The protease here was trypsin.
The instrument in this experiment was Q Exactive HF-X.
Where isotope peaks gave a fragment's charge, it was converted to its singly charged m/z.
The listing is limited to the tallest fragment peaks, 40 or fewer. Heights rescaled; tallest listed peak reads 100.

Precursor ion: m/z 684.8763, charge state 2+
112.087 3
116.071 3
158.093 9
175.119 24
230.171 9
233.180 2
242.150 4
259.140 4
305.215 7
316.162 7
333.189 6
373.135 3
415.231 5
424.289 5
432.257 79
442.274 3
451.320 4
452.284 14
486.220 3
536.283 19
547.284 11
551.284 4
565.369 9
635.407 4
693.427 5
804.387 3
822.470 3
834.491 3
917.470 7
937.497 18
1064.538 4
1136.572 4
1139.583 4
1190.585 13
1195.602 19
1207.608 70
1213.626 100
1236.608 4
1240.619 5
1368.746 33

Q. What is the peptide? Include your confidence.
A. {"[+304.2071]-FLQEDVGTR": 0.99}

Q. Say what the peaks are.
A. 112.087 = imm(R-17) | 158.093 = y1-17 | 175.119 = y1 | 259.140 = y2-17 | 305.215 = whole tag | 316.162 = y3-17 | 333.189 = y3 | 373.135 = int QED | 415.231 = y4-17 | 424.289 = a1 | 432.257 = y4 | 452.284 = b1 | 486.220 = int LQED | 547.284 = y5 | 565.369 = b2 | 693.427 = b3 | 804.387 = y7 | 822.470 = b4 | 917.470 = y8 | 937.497 = b5 | 1368.746 = precursor

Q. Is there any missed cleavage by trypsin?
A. It has none.